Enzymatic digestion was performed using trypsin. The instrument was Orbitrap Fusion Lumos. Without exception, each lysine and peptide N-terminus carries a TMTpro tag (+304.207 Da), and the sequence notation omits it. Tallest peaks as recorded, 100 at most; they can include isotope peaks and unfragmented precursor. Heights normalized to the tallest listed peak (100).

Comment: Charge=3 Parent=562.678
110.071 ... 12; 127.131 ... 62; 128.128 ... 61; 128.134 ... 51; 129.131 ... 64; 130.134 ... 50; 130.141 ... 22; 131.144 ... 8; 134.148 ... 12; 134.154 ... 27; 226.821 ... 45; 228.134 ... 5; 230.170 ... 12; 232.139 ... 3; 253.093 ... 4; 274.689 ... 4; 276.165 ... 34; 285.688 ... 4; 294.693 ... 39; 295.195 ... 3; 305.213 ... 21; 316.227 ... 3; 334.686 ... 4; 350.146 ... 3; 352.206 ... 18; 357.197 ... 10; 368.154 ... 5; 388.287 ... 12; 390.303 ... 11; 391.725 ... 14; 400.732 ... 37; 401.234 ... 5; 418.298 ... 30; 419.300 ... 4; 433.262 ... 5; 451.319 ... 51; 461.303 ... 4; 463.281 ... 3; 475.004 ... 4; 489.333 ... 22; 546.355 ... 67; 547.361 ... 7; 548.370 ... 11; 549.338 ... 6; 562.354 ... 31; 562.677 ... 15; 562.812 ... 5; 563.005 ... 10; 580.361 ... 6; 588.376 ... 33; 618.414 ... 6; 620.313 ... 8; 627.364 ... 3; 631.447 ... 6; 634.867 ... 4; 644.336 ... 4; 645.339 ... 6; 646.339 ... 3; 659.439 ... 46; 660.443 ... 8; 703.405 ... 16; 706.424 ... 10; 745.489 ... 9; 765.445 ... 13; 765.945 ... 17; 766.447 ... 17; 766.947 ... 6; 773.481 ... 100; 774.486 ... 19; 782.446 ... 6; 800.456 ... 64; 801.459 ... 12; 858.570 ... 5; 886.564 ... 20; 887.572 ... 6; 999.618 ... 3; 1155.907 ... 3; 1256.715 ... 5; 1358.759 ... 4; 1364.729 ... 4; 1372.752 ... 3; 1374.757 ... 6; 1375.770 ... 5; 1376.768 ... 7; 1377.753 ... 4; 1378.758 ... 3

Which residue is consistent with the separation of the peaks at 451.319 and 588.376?
gap=137.057; residue=histidine (H); residue mass=137.059

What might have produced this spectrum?
IAGINIPDHK
Est. probability: 99%

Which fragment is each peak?
773.481 b5, 546.355 b3, 800.456 y4, 129.131 reporter ion, 127.131 reporter ion, 128.128 reporter ion, 451.319 y1, 128.134 reporter ion, 130.134 reporter ion, 659.439 b4, 294.693 y2(2+), 400.732 y4(2+), 588.376 y2, 418.298 b1, 134.154 reporter ion, 489.333 b2, 130.141 reporter ion, 305.213 intact tag, 886.564 b6, 774.486 b5+i, 352.206 y3(2+), 703.405 y3, 562.677 prec(3+), 391.725 y4-H2O(2+), 134.148 reporter ion, 801.459 y4+i, 110.071 H immonium, 390.303 a1, 745.489 a5, 131.144 reporter ion, 660.443 b4+i, 547.361 b3+i, 887.572 b6+i, 631.447 a4, 782.446 y4-H2O, 228.134 IN internal, 858.570 a6, 401.234 y4(2+)+i, 419.300 b1+i, 253.093 DH internal, 634.867 y9(2+), 295.195 y2(2+)+i, 350.146 PDH internal